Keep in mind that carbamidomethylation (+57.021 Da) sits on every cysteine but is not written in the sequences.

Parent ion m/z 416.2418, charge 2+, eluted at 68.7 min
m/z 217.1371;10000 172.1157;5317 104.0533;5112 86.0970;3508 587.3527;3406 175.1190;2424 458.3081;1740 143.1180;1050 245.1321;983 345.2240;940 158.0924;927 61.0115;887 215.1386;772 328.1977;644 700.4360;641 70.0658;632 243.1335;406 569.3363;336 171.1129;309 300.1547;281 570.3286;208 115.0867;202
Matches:
- MIELGLR [near certain, 99%]
Modified residues: none | Calculated monoisotopic mass: 830.4684 Da | Mass error: +0.8 ppm | Intensity explained: 83% | Cleavages seen: 5 of 6 | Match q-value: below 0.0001
Fragment matches:
  175.1190 y1
  345.2240 y3
  458.3081 y4
  587.3527 y5
  700.4360 y6
  245.1321 b2
  158.0924 y1-NH3
  328.1977 y3-NH3
  569.3363 y5-H2O
  570.3286 y5-NH3
  217.1371 a2
  143.1180 internal-LG-CO
  171.1129 internal-LG
  215.1386 internal-IE-CO
  243.1335 internal-IE
  300.1547 internal-ELG
  86.0970 imm L/I
  104.0533 imm M

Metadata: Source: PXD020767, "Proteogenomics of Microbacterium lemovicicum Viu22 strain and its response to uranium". Source organism: Microbacterium sp. LEw-1055. Recorded for this sample: strain: Viu22. Enzymatic digestion was performed using trypsin. Instrument of acquisition: Q Exactive HF.